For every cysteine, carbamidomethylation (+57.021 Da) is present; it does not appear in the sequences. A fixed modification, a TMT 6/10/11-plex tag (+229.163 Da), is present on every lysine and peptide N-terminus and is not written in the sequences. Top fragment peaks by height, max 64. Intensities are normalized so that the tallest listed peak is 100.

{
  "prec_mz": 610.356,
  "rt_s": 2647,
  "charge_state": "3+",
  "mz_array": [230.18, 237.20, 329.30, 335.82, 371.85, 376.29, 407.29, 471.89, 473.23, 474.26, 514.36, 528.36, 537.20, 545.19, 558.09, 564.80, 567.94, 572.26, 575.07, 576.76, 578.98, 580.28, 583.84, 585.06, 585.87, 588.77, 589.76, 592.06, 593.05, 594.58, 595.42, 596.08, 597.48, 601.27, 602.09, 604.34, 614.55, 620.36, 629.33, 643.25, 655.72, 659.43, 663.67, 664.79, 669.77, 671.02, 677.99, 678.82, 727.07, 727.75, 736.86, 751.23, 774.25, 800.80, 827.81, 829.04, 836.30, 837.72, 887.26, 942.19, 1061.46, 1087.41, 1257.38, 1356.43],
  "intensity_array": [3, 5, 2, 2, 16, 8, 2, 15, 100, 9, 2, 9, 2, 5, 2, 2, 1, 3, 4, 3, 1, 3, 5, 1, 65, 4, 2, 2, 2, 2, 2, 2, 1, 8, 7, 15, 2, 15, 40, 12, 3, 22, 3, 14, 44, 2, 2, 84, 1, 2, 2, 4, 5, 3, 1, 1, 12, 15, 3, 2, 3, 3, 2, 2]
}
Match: RLQDAELDSVPK
ID confidence: 0.99
Other candidates: none
PTMs: only the fixed ones
Elemental formula: C74[13C]8H139N19[15N]2O25
Theoretical neutral mass: 1828.0460 Da
Protein: Synaptosomal-associated protein 29 (Snap29, Q9ERB0)
Taxon: Mus musculus
Observed mass: 1828.046 Da
Residues whose order the peaks leave open: R1-D4, A5-E6
Fragment assignments:
  237.20 y2²⁺
  371.85 b4²⁺
  376.29 y1
  471.89 b6²⁺
  473.23 y2
  474.26 y2 13C
  528.36 b7²⁺
  572.26 y3
  576.76 b8-H2O²⁺
  585.87 b8²⁺
  604.34 precursor-H2O³⁺
  620.36 b9-H2O²⁺
  629.33 b9²⁺
  659.43 y4
  669.77 b10-H2O²⁺
  678.82 b10²⁺
  774.25 y5
  1087.41 y8

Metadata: Taxon: Mus musculus. For digestion, trypsin was used. Dissociation method: CID. Fragment m/z values are accurate only to about 0.5.